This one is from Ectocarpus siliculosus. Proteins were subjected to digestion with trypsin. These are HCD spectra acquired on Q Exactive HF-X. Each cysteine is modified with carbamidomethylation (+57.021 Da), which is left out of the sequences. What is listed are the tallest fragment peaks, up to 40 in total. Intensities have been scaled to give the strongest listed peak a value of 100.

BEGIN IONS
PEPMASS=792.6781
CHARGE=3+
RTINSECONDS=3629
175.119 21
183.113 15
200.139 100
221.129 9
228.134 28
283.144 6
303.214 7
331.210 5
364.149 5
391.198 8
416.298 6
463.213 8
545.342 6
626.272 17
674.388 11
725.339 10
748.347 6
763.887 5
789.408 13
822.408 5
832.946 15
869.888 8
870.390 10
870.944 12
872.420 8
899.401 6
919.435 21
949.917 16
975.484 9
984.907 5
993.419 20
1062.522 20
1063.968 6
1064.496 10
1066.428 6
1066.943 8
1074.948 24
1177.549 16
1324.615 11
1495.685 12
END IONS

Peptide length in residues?
A total of 19 residues.

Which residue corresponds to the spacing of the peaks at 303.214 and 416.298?
The interval measures 113.084 and matches leucine or isoleucine (L/I), residue mass 113.084.

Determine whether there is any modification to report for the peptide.
No, there is none to report.

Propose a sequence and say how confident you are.
NIYSCNEGNFDSWDEEIKR
Estimated confidence: 0.99
Alternative assignments: nothing close

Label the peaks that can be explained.
175.119 y1; 200.139 a2; 228.134 b2; 303.214 y2; 391.198 b3; 416.298 y3; 545.342 y4; 674.388 y5; 748.347 y12²⁺; 789.408 y6; 869.888 y14²⁺; 870.390 y14²⁺ 13C; 975.484 y7; 984.907 y16-NH3²⁺; 993.419 y16²⁺; 1062.522 y8; 1066.428 y17-NH3²⁺; 1074.948 y17²⁺; 1177.549 y9; 1324.615 y10; 1495.685 y12

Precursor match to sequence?
Theory gives m/z 792.6781; the error is then 0.0 ppm.